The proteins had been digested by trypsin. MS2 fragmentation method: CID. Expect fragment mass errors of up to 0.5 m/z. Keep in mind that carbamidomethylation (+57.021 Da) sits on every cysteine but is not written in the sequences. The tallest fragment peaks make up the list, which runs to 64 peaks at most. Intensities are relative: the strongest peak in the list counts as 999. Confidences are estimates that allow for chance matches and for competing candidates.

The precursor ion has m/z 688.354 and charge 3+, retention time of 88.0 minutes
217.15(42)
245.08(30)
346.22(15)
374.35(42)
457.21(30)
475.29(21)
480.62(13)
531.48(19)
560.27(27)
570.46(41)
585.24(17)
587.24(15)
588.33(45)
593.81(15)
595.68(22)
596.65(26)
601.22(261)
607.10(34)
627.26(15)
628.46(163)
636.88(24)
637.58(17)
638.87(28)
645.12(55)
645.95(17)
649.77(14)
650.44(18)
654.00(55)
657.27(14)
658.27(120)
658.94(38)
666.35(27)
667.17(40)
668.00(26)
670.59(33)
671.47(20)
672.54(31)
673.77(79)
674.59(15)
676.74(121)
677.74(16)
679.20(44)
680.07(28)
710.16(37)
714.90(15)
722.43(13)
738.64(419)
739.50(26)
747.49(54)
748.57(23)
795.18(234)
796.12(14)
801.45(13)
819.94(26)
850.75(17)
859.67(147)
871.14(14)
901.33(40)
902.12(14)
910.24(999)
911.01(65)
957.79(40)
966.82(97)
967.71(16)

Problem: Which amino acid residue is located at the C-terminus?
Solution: The residue is lysine (K).

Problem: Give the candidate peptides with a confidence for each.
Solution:
#1 MLTEIGEVENAEPYIRAK | 0.99

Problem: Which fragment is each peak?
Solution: 217.15 is a2 | 245.08 is b2 | 457.21 is b4-H2O | 475.29 is b4 | 588.33 is b5 | 601.22 is y16-H2O+++ | 658.94 is b12++ | 710.16 is y12++ | 738.64 is y13++ | 747.49 is y6 | 748.57 is y6 isotope | 795.18 is y14++ | 859.67 is y15++ | 910.24 is y16++ | 966.82 is y17++

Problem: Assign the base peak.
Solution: m/z 910.24 is identified as y16++, representing the last 16 residues (TEIGEVENAEPYIRAK), charge 2+.